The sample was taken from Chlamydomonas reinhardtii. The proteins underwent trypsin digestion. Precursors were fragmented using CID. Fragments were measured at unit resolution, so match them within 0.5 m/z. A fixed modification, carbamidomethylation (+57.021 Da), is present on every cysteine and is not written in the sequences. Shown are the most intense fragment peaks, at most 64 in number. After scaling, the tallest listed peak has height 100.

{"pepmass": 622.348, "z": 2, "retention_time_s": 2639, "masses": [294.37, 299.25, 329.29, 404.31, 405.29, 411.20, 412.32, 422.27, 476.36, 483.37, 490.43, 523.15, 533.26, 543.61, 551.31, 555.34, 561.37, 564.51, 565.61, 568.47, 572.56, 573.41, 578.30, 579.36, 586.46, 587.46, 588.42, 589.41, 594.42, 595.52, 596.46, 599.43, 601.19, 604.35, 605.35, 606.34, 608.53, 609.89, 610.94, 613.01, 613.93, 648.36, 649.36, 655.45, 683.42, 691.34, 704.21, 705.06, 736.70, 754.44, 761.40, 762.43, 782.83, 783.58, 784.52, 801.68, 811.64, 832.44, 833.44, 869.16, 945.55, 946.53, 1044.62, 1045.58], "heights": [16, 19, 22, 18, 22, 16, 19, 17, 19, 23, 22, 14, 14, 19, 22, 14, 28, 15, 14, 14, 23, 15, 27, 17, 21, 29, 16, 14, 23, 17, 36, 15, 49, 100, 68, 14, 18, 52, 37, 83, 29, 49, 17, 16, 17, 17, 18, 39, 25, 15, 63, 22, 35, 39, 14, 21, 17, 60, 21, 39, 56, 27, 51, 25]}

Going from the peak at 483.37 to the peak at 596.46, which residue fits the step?
Here the gap is 113.09, a match for leucine or isoleucine (L/I) with its residue mass of 113.08.

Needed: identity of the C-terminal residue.
Lysine, symbol K.

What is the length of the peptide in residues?
It contains 12 residues.

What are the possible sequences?
AQVLALSADLDK (99%)

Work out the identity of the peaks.
y5 at 561.37 | y6 at 648.36 | y7 at 761.40 | y8 at 832.44 | y9 at 945.55 | y10 at 1044.62 | b3 at 299.25 | b4 at 412.32 | b5 at 483.37 | b6 at 596.46 | b7 at 683.42 | b8 at 754.44 | a7 at 655.45 | y6 isotope at 649.36 | y7 isotope at 762.43 | y8 isotope at 833.44 | y9 isotope at 946.53 | y10 isotope at 1045.58